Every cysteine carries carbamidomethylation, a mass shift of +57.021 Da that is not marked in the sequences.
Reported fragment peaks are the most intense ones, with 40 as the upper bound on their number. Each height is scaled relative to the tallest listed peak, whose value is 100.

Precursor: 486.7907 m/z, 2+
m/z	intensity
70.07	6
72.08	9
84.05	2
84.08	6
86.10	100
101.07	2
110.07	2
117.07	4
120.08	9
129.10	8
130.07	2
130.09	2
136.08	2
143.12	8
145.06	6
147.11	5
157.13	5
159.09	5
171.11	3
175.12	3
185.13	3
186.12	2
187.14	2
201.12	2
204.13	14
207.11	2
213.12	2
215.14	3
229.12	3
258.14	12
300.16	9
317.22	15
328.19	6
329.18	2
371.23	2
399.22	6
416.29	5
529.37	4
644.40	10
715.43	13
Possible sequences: {"SGLADLVLGK": "high, 99%"}
Elemental formula: C43H77N11O14; Calculated monoisotopic mass: 971.5651 Da; Order taken from the database: S1-G2
Labelled peaks: 86.10 imm(L/I), 317.22 y3, 204.13 y2, 715.43 y7, 258.14 b3, 644.40 y6, 300.16 int LAD, 72.08 imm(V), 143.12 int GL-CO, 129.10 y1-H2O, 145.06 b2, 84.08 imm(K-NH3), 328.19 int DLV, 399.22 int ADLV, 147.11 y1, 157.13 int LA-CO, 416.29 y4, 117.07 a2, 529.37 y5, 229.12 int DL, 171.11 int GL, 185.13 int LA, 186.12 y2-H2O, 130.09 y1-NH3, 201.12 int DL-CO, 329.18 b4

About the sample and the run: Taxon: Dicentrarchus labrax. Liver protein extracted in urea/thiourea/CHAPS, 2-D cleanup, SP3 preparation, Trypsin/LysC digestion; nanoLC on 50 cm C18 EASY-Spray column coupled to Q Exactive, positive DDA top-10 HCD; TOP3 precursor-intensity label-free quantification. Recorded for this sample: material: liver; time: 85 days of feeding. Cleaved with trypsin. Acquired on Q Exactive.